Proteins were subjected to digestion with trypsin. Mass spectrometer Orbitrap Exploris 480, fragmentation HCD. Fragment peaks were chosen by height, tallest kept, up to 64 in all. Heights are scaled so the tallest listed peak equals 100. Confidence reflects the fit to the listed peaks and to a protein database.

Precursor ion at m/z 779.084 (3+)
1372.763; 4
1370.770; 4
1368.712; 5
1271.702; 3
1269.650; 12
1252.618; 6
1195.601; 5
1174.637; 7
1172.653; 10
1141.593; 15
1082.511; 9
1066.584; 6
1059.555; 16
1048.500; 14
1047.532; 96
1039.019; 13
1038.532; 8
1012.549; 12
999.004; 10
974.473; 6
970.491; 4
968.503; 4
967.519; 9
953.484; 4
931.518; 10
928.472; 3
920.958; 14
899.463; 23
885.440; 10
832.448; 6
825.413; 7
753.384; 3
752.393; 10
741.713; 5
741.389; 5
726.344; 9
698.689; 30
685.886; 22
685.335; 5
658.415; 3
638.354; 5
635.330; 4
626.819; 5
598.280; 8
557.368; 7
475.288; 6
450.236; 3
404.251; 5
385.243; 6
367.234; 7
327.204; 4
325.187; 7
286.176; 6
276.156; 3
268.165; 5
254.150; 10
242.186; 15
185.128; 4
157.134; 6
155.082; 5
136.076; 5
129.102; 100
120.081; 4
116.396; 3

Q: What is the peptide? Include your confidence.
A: IKPGVATGDQVQEIFNYAKEK
Est. probability: 0.99

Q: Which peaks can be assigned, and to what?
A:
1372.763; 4 [?]
1370.770; 4 [?]
1368.712; 5 [y(11)]
1271.702; 3 [?]
1269.650; 12 [y(10)]
1252.618; 6 [y(10)-17]
1195.601; 5 [?]
1174.637; 7 [?]
1172.653; 10 [?]
1141.593; 15 [y(9)]
1082.511; 9 [?]
1066.584; 6 [b(11)]
1059.555; 16 [?]
1048.500; 14 [?]
1047.532; 96 [y(19)^2]
1039.019; 13 [y(19)-17^2]
1038.532; 8 [y(19)-18^2]
1012.549; 12 [y(8)]
999.004; 10 [y(18)^2]
974.473; 6 [?]
970.491; 4 [y(17)^2]
968.503; 4 [?]
967.519; 9 [b(10)]
953.484; 4 [?]
931.518; 10 [?]
928.472; 3 [?]
920.958; 14 [y(16)^2]
899.463; 23 [y(7)]
885.440; 10 [y(15)^2]
832.448; 6 [?]
825.413; 7 [?]
753.384; 3 [?]
752.393; 10 [y(6)]
741.713; 5 [?]
741.389; 5 [y(20)^3]
726.344; 9 [?]
698.689; 30 [y(19)^3]
685.886; 22 [?]
685.335; 5 [?]
658.415; 3 [?]
638.354; 5 [y(5)]
635.330; 4 [y(10)^2]
626.819; 5 [y(10)-17^2]
598.280; 8 [?]
557.368; 7 [?]
475.288; 6 [y(4)]
450.236; 3 [y(7)^2]
404.251; 5 [y(3)]
385.243; 6 [?]
367.234; 7 [?]
327.204; 4 [?]
325.187; 7 [internal PGVA]
286.176; 6 [?]
276.156; 3 [y(2)]
268.165; 5 [?]
254.150; 10 [internal PGV]
242.186; 15 [b(2)]
185.128; 4 [?]
157.134; 6 [?]
155.082; 5 [internal PG]
136.076; 5 [immonium Y]
129.102; 100 [y(1)-18]
120.081; 4 [immonium F]
116.396; 3 [?]